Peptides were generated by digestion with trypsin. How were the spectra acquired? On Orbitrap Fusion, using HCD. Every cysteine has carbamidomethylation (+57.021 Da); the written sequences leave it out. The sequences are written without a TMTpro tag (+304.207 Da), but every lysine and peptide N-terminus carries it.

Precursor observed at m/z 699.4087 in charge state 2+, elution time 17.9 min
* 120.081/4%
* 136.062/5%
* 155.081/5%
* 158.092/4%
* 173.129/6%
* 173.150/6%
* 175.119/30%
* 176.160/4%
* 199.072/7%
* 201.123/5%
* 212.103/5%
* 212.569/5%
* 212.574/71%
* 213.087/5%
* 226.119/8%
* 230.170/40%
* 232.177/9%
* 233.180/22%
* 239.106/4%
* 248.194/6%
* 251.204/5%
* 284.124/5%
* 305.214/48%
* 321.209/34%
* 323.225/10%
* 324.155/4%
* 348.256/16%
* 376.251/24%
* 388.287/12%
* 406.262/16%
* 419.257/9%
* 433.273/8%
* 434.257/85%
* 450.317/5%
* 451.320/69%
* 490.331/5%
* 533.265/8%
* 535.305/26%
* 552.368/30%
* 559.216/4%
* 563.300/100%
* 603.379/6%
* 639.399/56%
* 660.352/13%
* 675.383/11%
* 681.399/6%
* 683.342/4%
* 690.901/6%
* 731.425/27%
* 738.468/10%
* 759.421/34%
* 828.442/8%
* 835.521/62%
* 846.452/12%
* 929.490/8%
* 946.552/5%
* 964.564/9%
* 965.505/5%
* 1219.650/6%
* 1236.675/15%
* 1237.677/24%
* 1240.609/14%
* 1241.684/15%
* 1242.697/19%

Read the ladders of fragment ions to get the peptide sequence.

The neutral mass calculated from the precursor m/z 699.4087 and charge 2+ is 1396.803 Da.

The y ions, taken from the C-terminus, build up from water plus a proton (19.018):
y1 451.320: +432.302 = K(+304.21)
y2 552.368: +101.048 = T
y3 639.399: +87.031 = S
y4 738.468: +99.069 = V
y5 835.521: +97.053 = P
y6 964.564: +129.043 = E
Subtract the last y ion from the whole peptide (MH+): 433.25 = E with the terminal +304.21

For the b series, read from the N-terminus and start from a proton (1.007):
b1 434.257: +433.250 = E with the terminal +304.21
b2 563.300: +129.043 = E
b3 660.352: +97.052 = P
b4 759.421: +99.069 = V
b5 846.452: +87.031 = S
The gap from the last b ion to the whole peptide (MH+, less water) is 533.35, which corresponds to tentatively K(+304.21) + T, order unknown

The spectrum matches EEPVSTK, whose calculated mass is 1396.806 Da.

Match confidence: 0.99
Assignments: 305.214 -> cleaved tag, 406.262 -> a1, 434.257 -> b1, 451.320 -> y1, 535.305 -> a2, 552.368 -> y2, 563.300 -> b2, 639.399 -> y3, 660.352 -> b3, 690.901 -> prec-NH3++, 731.425 -> a4, 738.468 -> y4, 759.421 -> b4, 828.442 -> b5-H2O, 835.521 -> y5, 846.452 -> b5, 929.490 -> b6-H2O, 946.552 -> y6-H2O, 964.564 -> y6